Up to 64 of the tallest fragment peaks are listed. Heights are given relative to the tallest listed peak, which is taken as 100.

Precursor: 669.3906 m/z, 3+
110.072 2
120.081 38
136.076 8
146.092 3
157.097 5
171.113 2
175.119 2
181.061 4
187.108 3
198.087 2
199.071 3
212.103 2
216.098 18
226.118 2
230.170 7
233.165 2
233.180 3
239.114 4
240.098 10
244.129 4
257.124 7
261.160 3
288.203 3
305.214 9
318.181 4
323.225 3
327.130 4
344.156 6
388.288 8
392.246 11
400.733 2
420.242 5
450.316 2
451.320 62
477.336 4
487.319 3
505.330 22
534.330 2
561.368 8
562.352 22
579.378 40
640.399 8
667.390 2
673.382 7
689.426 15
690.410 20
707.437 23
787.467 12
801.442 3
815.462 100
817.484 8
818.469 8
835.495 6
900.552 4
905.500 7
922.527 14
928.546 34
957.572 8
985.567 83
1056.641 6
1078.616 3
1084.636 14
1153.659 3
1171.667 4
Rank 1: (tmtpro)-SLYFLGVSQQQK(tmtpro)
Match probability: 0.99
Mods: a TMTpro tag on the N-terminus and a TMTpro tag on K12; Bond coverage: 10 of 11; Source protein: FAST kinase domain-containing protein 4 (TBRG4, A0A9F2R0V3); Location: 147-158; Observed mass: 2005.150 Da
Peak annotations: 120.081 immonium F, 136.076 immonium Y, 157.097 internal GV, 171.113 internal LG, 187.108 internal VS, 198.087 internal SQ-H2O, 216.098 internal SQ, 226.118 internal GVS-H2O, 233.165 internal FL-CO, 244.129 internal GVS, 257.124 internal QQ, 261.160 internal FL, 305.214 tag ion, 318.181 internal FLG, 344.156 internal SQQ, 392.246 b1, 451.320 y1, 477.336 a2, 487.319 b2-H2O, 505.330 b2, 561.368 y2-H2O, 562.352 y2-NH3, 579.378 y2, 640.399 a3, 689.426 y3-H2O, 690.410 y3-NH3, 707.437 y3, 787.467 a4, 815.462 b4, 817.484 y4-H2O, 818.469 y4-NH3, 835.495 y4, 900.552 a5, 905.500 y5-NH3, 922.527 y5, 928.546 b5, 957.572 a6, 985.567 b6, 1056.641 a7, 1078.616 y7, 1084.636 b7, 1153.659 b8-H2O, 1171.667 b8

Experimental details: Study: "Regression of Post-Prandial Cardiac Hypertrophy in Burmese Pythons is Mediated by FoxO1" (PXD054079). Biological source: Python bivittatus. Recorded for this sample: material: heart ventricle tissue; mixed: pooled feeding timepoints (TMT multiplex). Proteins were cut into peptides with trypsin. Acquisition was done on Q Exactive HF-X. Processing: isotope clusters collapsed and converted to charge 1; other peaks left as measured.